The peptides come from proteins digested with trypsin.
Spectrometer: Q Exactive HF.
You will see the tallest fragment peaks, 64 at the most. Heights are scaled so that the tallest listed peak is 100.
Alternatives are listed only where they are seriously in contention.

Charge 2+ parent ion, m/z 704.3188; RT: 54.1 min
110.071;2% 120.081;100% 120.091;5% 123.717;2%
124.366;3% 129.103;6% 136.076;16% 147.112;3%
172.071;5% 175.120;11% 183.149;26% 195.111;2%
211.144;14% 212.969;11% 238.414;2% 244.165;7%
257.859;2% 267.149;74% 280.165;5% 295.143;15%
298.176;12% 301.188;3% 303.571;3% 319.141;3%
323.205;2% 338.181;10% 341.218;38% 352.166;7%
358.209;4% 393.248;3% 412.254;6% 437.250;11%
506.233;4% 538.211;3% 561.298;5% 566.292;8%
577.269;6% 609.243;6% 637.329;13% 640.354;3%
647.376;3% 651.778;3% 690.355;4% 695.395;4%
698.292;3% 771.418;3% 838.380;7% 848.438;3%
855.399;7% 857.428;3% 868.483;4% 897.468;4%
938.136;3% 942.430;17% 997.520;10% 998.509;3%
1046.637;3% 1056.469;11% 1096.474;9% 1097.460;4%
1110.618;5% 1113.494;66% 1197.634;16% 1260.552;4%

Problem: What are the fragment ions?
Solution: 175.12 y1+; 338.18 y2+; 437.25 y3+; 566.29 y4+; 637.33 y5+; 855.40 y6+; 942.43 y7+; 1056.47 y8+; 1113.49 y9+; 1260.55 y10+; 295.14 b2+; 352.17 b3+; 1096.47 y9-NH3+; 267.15 a2+; 172.07 internal GN; 319.14 internal FGN; 120.08 imm. F; 136.08 imm. Y

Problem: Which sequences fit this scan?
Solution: FFGNSW[Dioxidation]AEVYR (highly likely, 90%)

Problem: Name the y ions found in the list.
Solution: y1, y2, y3, y4, y5, y6, y7, y8, y9 and y10.

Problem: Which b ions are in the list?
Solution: b2 and b3.

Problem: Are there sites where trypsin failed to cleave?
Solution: None.